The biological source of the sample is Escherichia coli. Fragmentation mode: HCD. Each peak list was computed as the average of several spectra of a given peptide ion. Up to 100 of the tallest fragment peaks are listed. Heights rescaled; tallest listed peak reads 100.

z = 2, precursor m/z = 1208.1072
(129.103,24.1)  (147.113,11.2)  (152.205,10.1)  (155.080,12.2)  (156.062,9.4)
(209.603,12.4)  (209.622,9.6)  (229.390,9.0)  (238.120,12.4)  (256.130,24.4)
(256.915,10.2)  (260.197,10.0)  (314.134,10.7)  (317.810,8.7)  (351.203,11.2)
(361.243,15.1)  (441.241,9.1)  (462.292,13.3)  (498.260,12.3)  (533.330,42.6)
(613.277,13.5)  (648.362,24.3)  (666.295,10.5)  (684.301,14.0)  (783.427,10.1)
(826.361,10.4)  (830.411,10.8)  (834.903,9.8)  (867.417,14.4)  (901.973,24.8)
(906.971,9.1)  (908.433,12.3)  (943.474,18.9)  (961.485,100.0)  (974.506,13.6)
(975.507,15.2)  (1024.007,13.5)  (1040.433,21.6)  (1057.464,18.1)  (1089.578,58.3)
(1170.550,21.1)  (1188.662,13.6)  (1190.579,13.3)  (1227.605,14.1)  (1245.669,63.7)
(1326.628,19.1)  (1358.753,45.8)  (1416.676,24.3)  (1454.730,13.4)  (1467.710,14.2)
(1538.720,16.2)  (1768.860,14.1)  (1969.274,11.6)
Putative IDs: {"GPTLEDAC(+57.02)NVLGVKPTDDATTIK": 0.99}
Elemental formula: C102H171N27O38S | Explained intensity: 69% | Cleavages seen: 16 of 22 | Taxon: Escherichia coli | Residues the ladder does not order: G1-P2, A7-V10, P15-D17
Interpreted peaks: 129.103: y1-H2O | 147.113: y1 | 155.080: b2 | 238.120: b3-H2O | 256.130: b3 | 260.197: y2 | 314.134: internal PTD | 351.203: b4-H2O | 361.243: y3 | 441.241: internal PTLE | 462.292: y4 | 498.260: b5 | 533.330: y5 | 613.277: b6 | 648.362: y6 | 901.973: y17 2+ | 943.474: y9-H2O | 961.485: y9 | 1024.007: y19 2+ | 1040.433: b10-NH3 | 1057.464: b10 | 1089.578: y10 | 1170.550: b11 | 1188.662: y11 | 1245.669: y12 | 1326.628: b13 | 1358.753: y13 | 1454.730: b14